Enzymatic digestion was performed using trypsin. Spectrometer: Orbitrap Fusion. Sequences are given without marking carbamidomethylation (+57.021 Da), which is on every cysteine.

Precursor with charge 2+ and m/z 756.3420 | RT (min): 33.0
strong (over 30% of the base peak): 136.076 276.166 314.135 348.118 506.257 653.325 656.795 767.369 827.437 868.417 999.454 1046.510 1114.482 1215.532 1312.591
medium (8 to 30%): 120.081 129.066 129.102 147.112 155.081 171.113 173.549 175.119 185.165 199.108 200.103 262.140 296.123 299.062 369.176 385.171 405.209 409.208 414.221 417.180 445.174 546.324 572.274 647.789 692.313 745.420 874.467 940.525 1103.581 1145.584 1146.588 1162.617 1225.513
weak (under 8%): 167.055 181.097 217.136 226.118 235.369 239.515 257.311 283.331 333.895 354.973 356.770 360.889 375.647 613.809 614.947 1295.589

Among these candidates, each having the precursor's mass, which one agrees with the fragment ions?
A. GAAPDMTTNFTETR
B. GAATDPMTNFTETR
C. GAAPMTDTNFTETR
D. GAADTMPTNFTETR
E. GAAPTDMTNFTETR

E: GAAPTDMTNFTETR.

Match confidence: almost certain, 99%
Annotation:
120.081  imm(F)
129.066  b2
171.113  int. PT-28
175.119  y1
181.097  int. PT-18
199.108  int. PT
200.103  b3
276.166  y2
296.123  int. PTD-18
314.135  int. PTD
385.171  int. APTD
405.209  y3
445.174  int. PTDM
506.257  y4
647.789  y11-18^2
653.325  y5
656.795  y11^2
692.313  y12^2
767.369  y6
868.417  y7
999.454  y8
1114.482  y9
1215.532  y10
1312.591  y11